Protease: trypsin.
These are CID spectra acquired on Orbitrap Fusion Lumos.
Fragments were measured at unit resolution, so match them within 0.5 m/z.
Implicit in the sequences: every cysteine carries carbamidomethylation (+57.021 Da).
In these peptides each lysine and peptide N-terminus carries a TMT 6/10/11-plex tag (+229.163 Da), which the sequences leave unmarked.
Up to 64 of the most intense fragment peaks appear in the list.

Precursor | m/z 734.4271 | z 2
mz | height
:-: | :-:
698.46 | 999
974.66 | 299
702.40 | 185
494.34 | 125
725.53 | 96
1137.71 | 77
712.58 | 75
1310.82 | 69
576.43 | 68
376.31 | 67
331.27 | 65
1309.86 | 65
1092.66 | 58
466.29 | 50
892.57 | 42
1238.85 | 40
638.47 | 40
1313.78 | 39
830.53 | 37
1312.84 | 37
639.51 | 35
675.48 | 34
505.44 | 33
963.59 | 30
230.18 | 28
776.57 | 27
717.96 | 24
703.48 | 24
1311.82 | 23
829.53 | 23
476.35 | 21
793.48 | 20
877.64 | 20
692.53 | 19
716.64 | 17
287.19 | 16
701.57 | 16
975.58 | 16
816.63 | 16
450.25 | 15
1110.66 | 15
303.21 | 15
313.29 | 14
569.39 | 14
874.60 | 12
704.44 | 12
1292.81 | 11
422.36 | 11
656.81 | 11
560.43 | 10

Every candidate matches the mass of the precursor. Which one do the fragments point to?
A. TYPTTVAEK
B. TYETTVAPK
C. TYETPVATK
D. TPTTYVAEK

A (TYPTTVAEK).

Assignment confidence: almost certain
Matched peaks: {"b1": 331.27, "y1": 376.31, "a2": 466.29, "b2-H2O": 476.35, "b2": 494.34, "y2": 505.44, "y3": 576.43, "y4": 675.48, "precursor-H2O 2+": 725.53, "y5": 776.57, "b5": 793.48, "b6-H2O": 874.60, "b6": 892.57, "b7": 963.59, "y7": 974.66, "y7 isotope": 975.58, "b8": 1092.66, "y8": 1137.71}